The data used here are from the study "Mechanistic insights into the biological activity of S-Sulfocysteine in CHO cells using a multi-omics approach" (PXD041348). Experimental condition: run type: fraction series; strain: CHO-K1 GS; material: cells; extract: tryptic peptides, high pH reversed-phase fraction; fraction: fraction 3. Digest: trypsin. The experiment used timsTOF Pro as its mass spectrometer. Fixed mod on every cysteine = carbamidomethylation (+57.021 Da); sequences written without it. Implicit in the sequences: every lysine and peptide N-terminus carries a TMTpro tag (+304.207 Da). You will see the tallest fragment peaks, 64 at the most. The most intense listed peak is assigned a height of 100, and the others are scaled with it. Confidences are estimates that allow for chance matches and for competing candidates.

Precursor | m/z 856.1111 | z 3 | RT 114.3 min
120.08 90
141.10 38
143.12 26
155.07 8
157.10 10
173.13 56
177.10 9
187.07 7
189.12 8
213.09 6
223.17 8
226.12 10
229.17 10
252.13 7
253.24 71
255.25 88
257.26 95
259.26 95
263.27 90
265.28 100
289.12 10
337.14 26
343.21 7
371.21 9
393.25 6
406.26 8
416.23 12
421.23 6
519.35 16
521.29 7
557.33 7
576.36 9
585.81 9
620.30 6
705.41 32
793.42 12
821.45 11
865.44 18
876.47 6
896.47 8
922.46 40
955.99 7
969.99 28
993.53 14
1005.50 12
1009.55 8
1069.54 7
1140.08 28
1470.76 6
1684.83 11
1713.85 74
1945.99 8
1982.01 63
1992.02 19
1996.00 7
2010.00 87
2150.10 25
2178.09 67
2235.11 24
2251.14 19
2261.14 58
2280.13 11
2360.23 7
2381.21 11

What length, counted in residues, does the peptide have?
22 residues.

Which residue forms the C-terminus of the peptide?
It is leucine or isoleucine (L/I).

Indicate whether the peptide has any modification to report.
No.

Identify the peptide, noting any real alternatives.
TLGECGFTSQTARPQAPATVGL (prob. 0.99)

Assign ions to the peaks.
{"120.08": "imm. F", "189.12": "y2", "406.26": "b1", "519.35": "b2", "557.33": "y6", "705.41": "b4", "865.44": "b5", "922.46": "b6", "969.99": "b15 2+", "1005.50": "b16 2+", "1069.54": "b7", "1140.08": "b19 2+", "1713.85": "b13", "1982.01": "a16", "2010.00": "b16", "2150.10": "a18", "2178.09": "b18", "2261.14": "b19-H2O"}

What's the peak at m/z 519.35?
Ion b2 is the peak at m/z 519.35: the first 2 residues (TL), charge 1+.

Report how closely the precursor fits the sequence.
m/z (calc) = 856.1133; error = -2.6 ppm.